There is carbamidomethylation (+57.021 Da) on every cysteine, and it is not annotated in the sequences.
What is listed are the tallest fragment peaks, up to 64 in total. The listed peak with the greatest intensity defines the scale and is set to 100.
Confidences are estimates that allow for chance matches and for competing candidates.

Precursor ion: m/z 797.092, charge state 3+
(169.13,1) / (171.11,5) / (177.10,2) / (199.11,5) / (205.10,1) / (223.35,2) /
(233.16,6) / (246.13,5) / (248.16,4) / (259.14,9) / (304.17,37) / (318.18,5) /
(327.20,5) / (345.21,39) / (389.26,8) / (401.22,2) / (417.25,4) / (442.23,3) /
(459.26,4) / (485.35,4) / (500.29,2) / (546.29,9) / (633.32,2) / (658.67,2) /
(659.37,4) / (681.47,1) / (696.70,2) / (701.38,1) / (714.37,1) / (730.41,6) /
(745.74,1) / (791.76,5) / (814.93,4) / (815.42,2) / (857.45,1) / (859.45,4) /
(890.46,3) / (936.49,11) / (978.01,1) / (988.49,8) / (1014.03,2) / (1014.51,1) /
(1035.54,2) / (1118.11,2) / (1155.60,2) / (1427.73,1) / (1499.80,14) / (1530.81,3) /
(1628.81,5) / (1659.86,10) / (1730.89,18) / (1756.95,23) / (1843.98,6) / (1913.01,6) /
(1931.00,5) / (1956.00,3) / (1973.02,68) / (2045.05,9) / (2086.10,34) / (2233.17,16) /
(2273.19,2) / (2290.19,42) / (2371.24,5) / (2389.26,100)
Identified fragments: 248.16 (y2 +TK), 345.21 (y3 +P), 459.26 (y4 +N), 546.29 (y5 +S), 659.37 (y6 +I), 730.41 (y7 +A), 859.45 (y8 +E), 988.49 (y9 +E), 1499.80 (y13), 814.93 (y14^2+ +E), 1756.95 (y15 +K), 936.49 (y16^2+ +D), 1973.02 (y17 +T), 2086.10 (y18 +L), 2233.17 (y19 +F), 2290.19 (y20 +G), 304.17 (b3 +VGF), 417.25 (b4 +L), 633.32 (b6 +TD), 890.46 (b8 +KE), 701.38 (b12^2+), 1530.81 (b13 +E), 1659.86 (b14 +E), 1730.89 (b15 +A), 1843.98 (b16 +I), 1931.00 (b17 +S), 2045.05 (b18 +N), 327.20 (y3-18), 442.23 (y4-17), 1956.00 (y17-17), 978.01 (y17-18^2+), 500.29 (b5-18), 1913.01 (b17-18), 1014.03 (b18-18^2+), 1014.51 (b18-17^2+), 389.26 (a4), 2389.26 (prec), 171.11 (int(PT-28)), 177.10 (int(GF-28)), 199.11 (int(PT)), 205.10 (int(GF)), 318.18 (int(GFL))
Interpretation: VGFLTDKELREIEEAISNPTK [very strong, 99%]
Elemental formula: C105H173N27O36
Explained intensity: 90%
Cleavages seen: 16 of 20
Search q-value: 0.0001
Source protein: Small ribosomal subunit protein uS13 (rps13p, A0A060HPB0)
Protein's organism: Nitrososphaera viennensis
Residues the ladder does not order: L9-I12, T20-K21

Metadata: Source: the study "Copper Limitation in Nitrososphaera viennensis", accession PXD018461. Sample from Nitrososphaera viennensis EN76. Enzymatic digestion was performed using trypsin. Acquisition was done on Q Exactive Plus. Fragments with a clear isotope pattern were recalculated as singly charged ions.